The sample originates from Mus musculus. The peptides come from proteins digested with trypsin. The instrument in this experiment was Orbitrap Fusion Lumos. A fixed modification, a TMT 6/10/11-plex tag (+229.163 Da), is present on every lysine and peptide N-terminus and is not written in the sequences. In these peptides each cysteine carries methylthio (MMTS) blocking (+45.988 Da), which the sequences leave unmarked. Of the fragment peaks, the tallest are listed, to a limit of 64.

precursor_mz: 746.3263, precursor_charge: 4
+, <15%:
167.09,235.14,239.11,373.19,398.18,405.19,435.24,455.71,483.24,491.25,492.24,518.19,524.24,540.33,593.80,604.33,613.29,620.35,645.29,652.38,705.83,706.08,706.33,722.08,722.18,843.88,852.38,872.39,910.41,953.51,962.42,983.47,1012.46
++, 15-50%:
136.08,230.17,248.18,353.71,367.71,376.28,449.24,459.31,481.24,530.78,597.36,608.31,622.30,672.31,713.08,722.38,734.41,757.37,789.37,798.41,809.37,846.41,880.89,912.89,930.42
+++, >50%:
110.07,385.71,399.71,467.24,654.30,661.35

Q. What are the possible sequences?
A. {"NM(+15.99)LGHYVGS(+79.97)FEDPYHTHCM(+15.99)K": "confident, 99%"}

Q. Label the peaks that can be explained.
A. b5^2+ 399.71 | imm(H) 110.07 | b4 661.35 | y8^2+ 654.30 | y8-CH4SO^2+ 622.30 | b4-CH4SO 597.36 | cleaved tag 230.17 | b6^2+ 481.24 | y3-CH4SO 608.31 | y5-CH4SO 846.41 | imm(Y) 136.08 | b5 798.41 | b5-CH4SO 734.41 | b12-H3PO4^2+ 789.37 | y1 376.28 | y13-H3PO4^2+ 912.89 | y3 672.31 | y4 809.37 | b7^2+ 530.78 | y2-CH4SO 459.31 | y5 910.41 | y14-H3PO4^2+ 962.42 | y6^2+ 524.24 | y4^2+ 405.19 | y8-H2O^2+ 645.29 | b2 491.25 | b3 604.33 | b9-H3PO4^2+ 593.80 | HT internal 239.11 | b3-CH4SO 540.33 | y6-CH4SO 983.47 | PYH internal 398.18 | y5^2+ 455.71 | y4-CH4SO^2+ 373.19 | y6-CH4SO^2+ 492.24

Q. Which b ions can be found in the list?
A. b2, b3, b4, b5, b6 and b7.

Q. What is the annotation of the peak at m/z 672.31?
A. m/z 672.31 represents y3, namely the last 3 residues (CMK), charge 1+.